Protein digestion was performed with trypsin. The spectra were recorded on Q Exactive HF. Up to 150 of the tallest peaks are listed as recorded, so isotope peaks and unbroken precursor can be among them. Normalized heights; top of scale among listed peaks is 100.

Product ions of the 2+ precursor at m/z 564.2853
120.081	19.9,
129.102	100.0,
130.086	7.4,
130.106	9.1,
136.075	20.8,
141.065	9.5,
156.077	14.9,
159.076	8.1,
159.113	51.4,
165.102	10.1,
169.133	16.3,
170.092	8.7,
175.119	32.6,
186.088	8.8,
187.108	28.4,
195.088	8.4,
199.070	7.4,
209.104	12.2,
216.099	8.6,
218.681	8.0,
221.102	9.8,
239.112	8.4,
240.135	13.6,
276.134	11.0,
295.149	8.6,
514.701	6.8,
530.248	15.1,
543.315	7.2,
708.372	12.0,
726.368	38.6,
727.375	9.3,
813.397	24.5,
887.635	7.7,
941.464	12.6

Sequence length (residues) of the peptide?
A total of 10 residues.

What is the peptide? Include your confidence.
SVQSPVSMHR [secure]

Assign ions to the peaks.
  159.113 a2+
  175.119 y1+
  187.108 b2+
  216.099 internal QS
  295.149 y2-NH3+
  530.248 y4+
  708.372 y6-H2O+
  726.368 y6+
  727.375 y6+ isotope
  813.397 y7+
  941.464 y8+

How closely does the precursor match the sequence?
The calculated m/z comes out at 564.2849, for an error of +0.6 ppm.

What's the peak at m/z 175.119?
The peak at m/z 175.119 is y1+: the last residue (R), charge 1+.

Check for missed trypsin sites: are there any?
No missed cleavages.

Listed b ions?
b2.